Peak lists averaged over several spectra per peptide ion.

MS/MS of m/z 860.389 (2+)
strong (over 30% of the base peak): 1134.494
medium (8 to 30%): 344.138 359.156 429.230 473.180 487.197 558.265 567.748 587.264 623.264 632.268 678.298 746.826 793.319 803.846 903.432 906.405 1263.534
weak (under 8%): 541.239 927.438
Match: IDEVEPMIDFC(cam)SHK
Conf.: 90%
Alternative assignments: none found
PTMs: carbamidomethylation on C11
Monoisotopic mass: 1718.7644 Da
Bond coverage: 6 of 13
Assigned peaks: 1134.494 y9+ | 793.319 y6+ | 567.748 y9++ | 1263.534 y10+ | 473.180 DEVE internal | 344.138 DEV internal | 678.298 y5+ | 906.405 y7+ | 632.268 y10++ | 803.846 y13++ | 623.264 y10-H2O++ | 927.438 b8+

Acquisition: Material from Zea mays was analysed. Fragmentation type: CID.